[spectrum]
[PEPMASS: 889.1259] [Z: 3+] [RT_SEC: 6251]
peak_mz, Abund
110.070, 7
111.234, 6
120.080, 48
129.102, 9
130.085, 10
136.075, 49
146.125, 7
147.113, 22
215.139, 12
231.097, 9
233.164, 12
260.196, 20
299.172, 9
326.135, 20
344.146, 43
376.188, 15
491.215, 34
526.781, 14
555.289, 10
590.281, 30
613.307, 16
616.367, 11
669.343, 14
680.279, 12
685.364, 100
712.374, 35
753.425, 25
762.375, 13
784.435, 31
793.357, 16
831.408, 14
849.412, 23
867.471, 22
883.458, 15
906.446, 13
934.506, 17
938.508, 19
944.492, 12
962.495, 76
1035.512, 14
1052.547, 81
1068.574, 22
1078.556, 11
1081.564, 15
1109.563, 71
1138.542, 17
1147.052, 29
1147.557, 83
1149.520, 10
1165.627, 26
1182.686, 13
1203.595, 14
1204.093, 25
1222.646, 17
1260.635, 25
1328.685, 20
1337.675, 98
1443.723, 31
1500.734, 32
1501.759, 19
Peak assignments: y1 +K 147.113, y2 +L 260.196, y5 +QDI 616.367, y6 +H 753.425, y7 +N 867.471, y8 +A 938.508, y9 +N 1052.547, y9 2+ 526.781, y10 +I 1165.627, y11 +Y 1328.685, y12 +D 1443.723, b6 762.375, b7 +S 849.412, b8 +L 962.495, b9 +F 1109.563, b9 2+ 555.289, b10 +I 1222.646, b11 +D 1337.675, b11 2+ 669.343, b12 +Y 1500.734, b19 2+ 1147.052, b20 2+ +I 1203.595, y1-H2O 129.102, y1-NH3 130.085, y9-NH3 1035.512, y18-H2O 2+ 1081.564, b7-H2O 831.408, b8-H2O 944.492, b19-NH3 2+ 1138.542, a2 215.139, a8 934.506, parent-NH3 3+ 883.458, internal-INA 299.172, internal-FID 376.188, immonium H 110.070, immonium F 120.080, immonium Y 136.075, b20 2+ 13C 1204.093
Peptide matches:
* EISRFESLFIDYINANHQDILK 0.99
Mods: none
Formula: C121H185N31O37
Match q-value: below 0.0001
Protein's organism: Toxoplasma gondii
Precursor neutral mass: 2664.356 Da
Order taken from the database: E1-E6, Q18-D19

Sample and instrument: The sample was taken from Toxoplasma gondii ME49. Conditions of this sample: strain: ME49; extract: in-gel tryptic digest. Enzymatic digestion was performed using trypsin. The spectra were recorded on Orbitrap Eclipse.